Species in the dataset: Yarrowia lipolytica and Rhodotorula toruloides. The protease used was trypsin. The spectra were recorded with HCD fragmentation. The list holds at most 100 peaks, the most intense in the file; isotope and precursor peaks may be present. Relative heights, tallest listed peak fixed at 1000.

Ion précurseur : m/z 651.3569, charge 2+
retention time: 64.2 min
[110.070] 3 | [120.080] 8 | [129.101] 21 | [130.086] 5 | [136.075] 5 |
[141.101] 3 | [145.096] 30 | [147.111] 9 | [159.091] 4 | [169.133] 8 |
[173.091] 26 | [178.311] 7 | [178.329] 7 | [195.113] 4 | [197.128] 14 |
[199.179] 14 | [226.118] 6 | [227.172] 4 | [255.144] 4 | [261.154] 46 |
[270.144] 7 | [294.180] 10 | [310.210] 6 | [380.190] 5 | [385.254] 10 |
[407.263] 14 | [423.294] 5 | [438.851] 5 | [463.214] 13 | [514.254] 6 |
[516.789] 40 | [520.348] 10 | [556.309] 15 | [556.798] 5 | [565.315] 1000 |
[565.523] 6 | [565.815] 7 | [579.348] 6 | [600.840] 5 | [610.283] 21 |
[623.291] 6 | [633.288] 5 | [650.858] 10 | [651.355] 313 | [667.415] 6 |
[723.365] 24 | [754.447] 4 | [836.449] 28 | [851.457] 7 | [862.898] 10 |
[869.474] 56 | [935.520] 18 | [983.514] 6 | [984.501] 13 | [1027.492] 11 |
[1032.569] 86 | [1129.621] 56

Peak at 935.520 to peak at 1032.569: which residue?
The residue matching the gap of 97.049 is proline (P), residue mass 97.053.

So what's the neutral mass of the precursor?
1300.699 Da, calculated as (m/z − 1.00728) × 2.

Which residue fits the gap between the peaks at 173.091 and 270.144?
gap=97.053; residue=proline (P); residue mass=97.053

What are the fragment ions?
147.11: y1 +K; 261.15: y2 +N; 463.21: y4 +SD; 610.28: y5 +F; 723.37: y6 +I; 836.45: y7 +I; 935.52: y8 +V; 1032.57: y9 +P; 516.79: y9++; 1129.62: y10 +P; 565.32: y10++; 173.09: b2 +TA; 270.14: b3 +P; 579.35: b6 +PVI; 129.10: y1-H2O; 130.09: y1-NH3; 556.31: y10-H2O++; 556.80: y10-NH3++; 145.10: a2; 651.36: precursor++; 169.13: int. PV-CO; 195.11: int. PP; 197.13: int. PV; 294.18: int. PPV; 310.21: int. PVI; 407.26: int. PPVI; 423.29: int. PVII; 520.35: int. PPVII; 667.42: int. PPVIIF; 120.08: immonium F; 565.82: y10++ 13C

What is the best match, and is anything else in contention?
#1 TAPPVIIFSDNK: firm